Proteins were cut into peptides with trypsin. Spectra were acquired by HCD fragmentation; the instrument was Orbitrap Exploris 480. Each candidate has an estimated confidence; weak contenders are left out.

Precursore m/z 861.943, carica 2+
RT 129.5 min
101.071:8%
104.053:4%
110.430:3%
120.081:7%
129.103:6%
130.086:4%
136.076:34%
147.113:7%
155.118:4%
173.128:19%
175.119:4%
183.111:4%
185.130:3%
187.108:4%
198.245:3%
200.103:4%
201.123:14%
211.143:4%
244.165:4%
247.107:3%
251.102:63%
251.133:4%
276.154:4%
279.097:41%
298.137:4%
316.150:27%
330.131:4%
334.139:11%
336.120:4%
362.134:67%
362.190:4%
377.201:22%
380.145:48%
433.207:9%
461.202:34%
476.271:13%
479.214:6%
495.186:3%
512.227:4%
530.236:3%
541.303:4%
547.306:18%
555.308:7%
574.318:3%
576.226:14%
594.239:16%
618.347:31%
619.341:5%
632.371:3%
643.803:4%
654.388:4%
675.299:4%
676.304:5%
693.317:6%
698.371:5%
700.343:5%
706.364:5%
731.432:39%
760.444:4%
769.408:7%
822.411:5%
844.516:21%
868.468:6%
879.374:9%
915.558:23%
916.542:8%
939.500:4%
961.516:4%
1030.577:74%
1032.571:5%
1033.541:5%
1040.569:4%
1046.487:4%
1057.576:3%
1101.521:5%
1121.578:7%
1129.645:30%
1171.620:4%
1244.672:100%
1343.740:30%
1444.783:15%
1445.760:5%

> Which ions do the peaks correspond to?
* 147.113 = y1 +K
* 276.154 = y2 +E
* 377.201 = y3 +T
* 476.271 = y4 +V
* 547.306 = y5 +A
* 618.347 = y6 +A
* 731.432 = y7 +L
* 844.516 = y8 +I
* 915.558 = y9 +A
* 1030.577 = y10 +D
* 1129.645 = y11 +V
* 1244.672 = y12 +D
* 1343.740 = y13 +V
* 1444.783 = y14 +T
* 279.097 = b2 +DY
* 380.145 = b3 +T
* 479.214 = b4 +V
* 594.239 = b5 +D
* 693.317 = b6 +V
* 879.374 = b8 +DA
* 129.103 = y1-H2O
* 130.086 = y1-NH3
* 362.134 = b3-H2O
* 461.202 = b4-H2O
* 576.226 = b5-H2O
* 675.299 = b6-H2O
* 251.102 = a2
* 173.128 = int(TV-CO)
* 183.111 = int(TV-H2O)
* 185.130 = int(AI)
* 201.123 = int(TV)
* 298.137 = int(TVD-H2O)
* 316.150 = int(TVD)
* 330.131 = int(DVD)
* 136.076 = imm. Y

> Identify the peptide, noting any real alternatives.
DYTVDVDAILAAVTEK (near certain)

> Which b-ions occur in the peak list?
b2, b3, b4, b5, b6 and b8.